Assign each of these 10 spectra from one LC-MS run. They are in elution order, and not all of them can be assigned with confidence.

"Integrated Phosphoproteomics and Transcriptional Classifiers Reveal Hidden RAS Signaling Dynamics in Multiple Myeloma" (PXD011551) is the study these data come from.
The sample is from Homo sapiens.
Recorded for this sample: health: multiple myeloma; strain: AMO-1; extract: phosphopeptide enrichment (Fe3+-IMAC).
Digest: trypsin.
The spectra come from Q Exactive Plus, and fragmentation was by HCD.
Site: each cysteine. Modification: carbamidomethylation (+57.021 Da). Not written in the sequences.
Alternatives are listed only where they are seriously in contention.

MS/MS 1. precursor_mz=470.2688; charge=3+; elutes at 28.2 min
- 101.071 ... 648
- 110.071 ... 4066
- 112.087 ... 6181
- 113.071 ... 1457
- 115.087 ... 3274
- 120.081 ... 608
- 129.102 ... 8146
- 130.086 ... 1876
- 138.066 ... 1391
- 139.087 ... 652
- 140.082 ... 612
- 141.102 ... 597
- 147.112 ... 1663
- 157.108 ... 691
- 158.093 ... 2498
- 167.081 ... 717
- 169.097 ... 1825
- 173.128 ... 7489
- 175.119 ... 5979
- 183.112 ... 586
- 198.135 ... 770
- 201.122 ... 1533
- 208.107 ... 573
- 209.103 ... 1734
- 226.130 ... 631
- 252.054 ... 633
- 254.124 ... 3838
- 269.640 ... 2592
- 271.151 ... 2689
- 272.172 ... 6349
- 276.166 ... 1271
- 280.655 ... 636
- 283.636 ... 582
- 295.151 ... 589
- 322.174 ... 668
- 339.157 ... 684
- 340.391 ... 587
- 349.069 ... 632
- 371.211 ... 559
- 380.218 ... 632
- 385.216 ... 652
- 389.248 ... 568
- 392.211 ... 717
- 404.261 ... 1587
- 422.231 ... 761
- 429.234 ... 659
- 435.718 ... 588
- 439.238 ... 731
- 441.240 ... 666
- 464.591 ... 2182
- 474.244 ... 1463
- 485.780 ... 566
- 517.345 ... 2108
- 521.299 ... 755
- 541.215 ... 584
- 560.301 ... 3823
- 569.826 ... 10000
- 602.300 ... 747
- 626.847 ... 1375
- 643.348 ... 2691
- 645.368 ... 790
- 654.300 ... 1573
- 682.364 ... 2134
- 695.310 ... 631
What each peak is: [(175.119, "y1+ +R"), (276.166, "y2+ +T"), (560.301, "y4+ +FH"), (280.655, "y4++"), (626.847, "y10++"), (157.108, "y1-H2O+"), (158.093, "y1-NH3+"), (464.591, "precursor-NH3+++"), (101.071, "Imm-Q"), (110.071, "Imm-H"), (112.087, "Imm-R-NH3"), (120.081, "Imm-F")]
Peptide call: RPTQLRPFHTR
Estimated confidence: 0.40

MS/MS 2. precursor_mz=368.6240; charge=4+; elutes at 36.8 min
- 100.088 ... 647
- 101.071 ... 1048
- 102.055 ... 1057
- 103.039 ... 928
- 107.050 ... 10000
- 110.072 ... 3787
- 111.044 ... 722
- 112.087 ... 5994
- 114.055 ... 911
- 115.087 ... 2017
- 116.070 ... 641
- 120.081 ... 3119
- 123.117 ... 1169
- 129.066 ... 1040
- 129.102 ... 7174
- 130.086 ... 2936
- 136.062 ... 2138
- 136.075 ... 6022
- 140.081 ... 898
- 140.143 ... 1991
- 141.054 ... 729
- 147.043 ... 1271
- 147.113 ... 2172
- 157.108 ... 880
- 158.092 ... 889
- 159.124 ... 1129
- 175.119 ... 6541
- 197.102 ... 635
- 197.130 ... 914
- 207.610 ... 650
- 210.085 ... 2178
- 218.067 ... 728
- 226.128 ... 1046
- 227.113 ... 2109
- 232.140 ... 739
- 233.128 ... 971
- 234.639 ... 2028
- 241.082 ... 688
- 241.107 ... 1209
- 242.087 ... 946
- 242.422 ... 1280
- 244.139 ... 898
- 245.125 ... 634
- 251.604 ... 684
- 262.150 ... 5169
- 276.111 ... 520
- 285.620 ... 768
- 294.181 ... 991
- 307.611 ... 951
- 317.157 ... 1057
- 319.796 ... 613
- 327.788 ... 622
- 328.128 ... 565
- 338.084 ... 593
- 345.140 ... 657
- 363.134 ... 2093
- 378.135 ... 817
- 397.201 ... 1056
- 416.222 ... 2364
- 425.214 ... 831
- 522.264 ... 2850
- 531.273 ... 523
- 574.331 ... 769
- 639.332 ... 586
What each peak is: no assignments
Peptide call: no confident match

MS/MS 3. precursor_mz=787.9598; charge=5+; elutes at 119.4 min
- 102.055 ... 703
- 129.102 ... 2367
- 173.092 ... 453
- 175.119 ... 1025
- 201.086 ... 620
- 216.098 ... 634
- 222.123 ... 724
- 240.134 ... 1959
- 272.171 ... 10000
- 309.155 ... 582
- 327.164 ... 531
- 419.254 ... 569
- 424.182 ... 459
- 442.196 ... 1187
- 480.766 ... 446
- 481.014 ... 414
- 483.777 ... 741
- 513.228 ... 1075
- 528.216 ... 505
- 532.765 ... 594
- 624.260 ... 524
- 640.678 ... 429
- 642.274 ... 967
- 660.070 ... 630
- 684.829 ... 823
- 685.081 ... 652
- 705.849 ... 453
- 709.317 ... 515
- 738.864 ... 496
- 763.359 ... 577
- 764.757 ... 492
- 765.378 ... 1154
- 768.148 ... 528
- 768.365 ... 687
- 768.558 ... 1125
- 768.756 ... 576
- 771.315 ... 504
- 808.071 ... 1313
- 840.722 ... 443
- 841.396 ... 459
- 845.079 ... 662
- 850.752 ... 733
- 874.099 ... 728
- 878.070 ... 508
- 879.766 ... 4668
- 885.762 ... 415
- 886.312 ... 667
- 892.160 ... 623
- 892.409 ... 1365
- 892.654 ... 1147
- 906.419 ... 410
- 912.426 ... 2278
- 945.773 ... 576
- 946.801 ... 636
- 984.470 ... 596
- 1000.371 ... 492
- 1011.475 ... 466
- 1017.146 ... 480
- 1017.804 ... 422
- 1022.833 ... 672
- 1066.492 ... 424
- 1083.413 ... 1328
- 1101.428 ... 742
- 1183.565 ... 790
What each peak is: no assignments
Peptide call: no peptide assigned

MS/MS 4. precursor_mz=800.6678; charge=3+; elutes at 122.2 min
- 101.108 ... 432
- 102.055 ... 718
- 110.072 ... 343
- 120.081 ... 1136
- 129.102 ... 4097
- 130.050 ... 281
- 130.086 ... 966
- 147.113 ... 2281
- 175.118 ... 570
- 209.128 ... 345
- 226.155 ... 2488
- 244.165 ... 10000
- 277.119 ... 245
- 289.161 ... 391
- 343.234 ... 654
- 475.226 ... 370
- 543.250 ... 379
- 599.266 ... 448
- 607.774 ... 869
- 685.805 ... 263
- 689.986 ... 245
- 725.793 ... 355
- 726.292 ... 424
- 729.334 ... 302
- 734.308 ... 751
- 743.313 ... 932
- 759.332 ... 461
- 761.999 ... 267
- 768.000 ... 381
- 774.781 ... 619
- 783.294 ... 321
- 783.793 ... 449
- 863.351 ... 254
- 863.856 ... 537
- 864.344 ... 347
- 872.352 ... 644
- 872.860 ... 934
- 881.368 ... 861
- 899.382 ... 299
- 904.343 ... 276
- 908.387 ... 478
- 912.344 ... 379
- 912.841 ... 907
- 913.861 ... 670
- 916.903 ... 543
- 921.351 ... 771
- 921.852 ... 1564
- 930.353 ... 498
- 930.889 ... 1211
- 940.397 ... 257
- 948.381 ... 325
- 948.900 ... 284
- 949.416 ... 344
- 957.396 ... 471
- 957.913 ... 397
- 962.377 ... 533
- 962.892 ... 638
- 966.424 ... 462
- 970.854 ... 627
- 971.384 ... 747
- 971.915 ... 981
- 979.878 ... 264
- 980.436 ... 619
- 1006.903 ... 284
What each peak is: no assignments
Peptide call: no reliable match

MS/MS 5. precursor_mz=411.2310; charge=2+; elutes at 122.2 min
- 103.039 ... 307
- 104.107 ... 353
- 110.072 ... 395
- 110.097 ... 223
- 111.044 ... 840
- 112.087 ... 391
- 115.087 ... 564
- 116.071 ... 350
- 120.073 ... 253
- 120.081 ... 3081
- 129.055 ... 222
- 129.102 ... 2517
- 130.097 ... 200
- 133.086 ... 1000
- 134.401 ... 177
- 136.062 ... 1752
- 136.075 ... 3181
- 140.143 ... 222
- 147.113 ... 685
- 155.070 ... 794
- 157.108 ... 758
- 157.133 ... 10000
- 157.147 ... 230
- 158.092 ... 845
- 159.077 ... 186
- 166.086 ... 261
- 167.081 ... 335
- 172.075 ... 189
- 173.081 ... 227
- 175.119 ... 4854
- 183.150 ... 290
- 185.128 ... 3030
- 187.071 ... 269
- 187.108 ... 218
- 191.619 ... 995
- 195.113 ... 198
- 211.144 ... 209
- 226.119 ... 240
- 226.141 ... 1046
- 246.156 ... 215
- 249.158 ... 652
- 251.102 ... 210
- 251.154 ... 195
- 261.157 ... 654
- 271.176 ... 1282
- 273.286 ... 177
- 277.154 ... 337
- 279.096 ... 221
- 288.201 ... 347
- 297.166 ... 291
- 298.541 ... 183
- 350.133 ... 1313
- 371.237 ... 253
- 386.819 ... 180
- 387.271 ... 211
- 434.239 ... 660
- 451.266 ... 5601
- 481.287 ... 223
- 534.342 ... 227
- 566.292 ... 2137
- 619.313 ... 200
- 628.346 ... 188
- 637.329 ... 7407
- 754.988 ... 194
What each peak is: [(175.119, "y1+ +R"), (288.201, "y2+ +I"), (451.266, "y3+ +Y"), (566.292, "y4+ +D"), (637.329, "y5+ +A"), (185.128, "b2+ +AL"), (157.108, "y1-H2O+"), (158.092, "y1-NH3+"), (271.176, "y2-NH3+"), (434.239, "y3-NH3+"), (619.313, "y5-H2O+"), (157.133, "a2+"), (159.077, "int. AD-CO"), (187.071, "int. AD"), (249.158, "int. YI-CO"), (251.102, "int. DY-CO"), (277.154, "int. YI"), (279.096, "int. DY"), (350.133, "int. ADY"), (112.087, "Imm-R-NH3"), (136.075, "Imm-Y")]
Peptide call: ALADYIR
Estimated confidence: 0.45
Competing matches: AIADYLR (0.45)

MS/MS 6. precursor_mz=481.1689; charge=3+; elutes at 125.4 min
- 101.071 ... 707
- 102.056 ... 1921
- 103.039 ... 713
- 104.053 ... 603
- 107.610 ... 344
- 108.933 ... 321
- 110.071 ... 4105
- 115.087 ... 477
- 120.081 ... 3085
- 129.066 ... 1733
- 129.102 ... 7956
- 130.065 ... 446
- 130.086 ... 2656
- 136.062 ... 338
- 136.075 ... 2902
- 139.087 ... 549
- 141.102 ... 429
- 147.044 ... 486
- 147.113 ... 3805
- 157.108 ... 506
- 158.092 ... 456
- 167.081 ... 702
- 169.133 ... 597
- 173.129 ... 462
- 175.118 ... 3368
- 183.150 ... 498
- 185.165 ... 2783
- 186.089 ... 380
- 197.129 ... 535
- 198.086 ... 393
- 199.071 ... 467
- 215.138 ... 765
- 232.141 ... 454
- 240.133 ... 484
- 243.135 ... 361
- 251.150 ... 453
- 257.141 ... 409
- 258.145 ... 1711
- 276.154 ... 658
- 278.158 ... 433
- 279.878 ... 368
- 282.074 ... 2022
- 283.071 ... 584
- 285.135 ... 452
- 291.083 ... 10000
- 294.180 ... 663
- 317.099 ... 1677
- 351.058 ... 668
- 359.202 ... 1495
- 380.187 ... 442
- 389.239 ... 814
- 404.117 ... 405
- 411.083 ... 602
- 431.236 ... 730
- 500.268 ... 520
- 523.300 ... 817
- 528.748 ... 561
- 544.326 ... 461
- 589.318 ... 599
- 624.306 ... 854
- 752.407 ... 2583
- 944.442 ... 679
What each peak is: no assignments
Peptide call: unknown

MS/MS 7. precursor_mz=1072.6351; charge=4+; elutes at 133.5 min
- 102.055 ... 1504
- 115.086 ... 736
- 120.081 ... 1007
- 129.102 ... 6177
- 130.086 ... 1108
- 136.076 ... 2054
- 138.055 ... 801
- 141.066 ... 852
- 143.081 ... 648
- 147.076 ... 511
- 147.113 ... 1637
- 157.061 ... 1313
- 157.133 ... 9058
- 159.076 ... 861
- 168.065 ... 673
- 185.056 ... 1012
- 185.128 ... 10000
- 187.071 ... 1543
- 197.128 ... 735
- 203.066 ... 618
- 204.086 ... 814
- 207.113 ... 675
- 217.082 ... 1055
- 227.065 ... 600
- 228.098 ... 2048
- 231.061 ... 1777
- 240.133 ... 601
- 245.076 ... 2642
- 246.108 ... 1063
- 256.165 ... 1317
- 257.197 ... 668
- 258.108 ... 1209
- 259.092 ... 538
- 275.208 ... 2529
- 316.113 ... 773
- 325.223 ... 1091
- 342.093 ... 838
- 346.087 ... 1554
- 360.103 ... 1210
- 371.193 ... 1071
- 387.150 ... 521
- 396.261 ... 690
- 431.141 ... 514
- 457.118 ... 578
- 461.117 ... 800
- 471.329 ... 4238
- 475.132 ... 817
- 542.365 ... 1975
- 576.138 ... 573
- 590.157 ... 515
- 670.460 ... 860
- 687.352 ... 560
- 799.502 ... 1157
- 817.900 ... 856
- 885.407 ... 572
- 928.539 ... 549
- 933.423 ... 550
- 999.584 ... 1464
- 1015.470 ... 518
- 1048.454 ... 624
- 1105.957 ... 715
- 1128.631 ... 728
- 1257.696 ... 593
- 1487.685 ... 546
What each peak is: no assignments
Peptide call: unassigned

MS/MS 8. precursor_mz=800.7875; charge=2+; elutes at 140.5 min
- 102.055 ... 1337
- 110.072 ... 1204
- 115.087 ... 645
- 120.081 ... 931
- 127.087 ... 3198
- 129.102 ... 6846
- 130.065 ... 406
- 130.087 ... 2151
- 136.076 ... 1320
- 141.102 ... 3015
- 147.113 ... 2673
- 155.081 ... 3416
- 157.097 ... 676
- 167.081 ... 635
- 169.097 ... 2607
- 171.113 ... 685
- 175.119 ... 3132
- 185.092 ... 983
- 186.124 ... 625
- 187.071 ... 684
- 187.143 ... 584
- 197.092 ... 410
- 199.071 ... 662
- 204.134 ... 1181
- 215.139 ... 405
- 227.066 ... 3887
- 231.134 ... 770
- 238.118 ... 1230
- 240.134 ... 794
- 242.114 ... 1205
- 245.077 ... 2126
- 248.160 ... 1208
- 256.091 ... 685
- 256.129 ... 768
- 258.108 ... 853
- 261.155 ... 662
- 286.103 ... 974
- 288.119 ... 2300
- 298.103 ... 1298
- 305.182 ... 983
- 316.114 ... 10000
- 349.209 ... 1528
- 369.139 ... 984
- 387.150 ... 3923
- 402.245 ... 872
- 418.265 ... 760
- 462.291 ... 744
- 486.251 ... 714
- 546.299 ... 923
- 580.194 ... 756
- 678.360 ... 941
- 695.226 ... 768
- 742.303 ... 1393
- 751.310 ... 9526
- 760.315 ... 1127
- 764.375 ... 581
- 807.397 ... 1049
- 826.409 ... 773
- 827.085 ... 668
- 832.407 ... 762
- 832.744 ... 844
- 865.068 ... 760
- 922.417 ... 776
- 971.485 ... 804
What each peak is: no assignments
Peptide call: no peptide assigned

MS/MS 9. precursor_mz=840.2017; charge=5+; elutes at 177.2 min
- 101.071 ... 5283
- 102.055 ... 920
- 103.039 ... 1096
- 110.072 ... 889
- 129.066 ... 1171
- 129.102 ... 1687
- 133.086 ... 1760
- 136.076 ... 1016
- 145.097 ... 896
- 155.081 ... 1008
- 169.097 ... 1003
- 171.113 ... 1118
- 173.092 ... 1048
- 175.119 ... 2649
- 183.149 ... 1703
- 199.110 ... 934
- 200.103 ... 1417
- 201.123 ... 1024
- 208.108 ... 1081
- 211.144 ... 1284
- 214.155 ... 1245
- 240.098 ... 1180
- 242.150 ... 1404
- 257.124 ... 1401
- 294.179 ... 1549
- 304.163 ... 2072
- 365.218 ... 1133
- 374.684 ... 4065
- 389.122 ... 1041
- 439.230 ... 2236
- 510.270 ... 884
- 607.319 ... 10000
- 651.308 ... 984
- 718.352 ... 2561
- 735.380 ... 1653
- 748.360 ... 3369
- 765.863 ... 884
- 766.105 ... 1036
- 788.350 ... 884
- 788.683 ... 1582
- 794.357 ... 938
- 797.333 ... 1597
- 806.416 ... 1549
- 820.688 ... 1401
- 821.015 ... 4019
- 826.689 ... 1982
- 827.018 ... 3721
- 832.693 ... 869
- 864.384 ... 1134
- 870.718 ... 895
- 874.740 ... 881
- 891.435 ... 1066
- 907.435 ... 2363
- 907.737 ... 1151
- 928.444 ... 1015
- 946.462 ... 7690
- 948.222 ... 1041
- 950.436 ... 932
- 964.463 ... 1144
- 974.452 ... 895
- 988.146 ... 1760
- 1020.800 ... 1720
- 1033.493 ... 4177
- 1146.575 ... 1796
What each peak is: no assignments
Peptide call: unknown

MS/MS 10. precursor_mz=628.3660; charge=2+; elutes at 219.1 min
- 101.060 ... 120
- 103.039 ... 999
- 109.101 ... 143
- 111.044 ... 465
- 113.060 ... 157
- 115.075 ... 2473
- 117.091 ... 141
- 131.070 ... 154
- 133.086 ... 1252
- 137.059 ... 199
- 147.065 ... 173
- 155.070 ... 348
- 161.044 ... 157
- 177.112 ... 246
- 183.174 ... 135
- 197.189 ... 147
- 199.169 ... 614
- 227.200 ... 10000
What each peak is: no assignments
Peptide call: unknown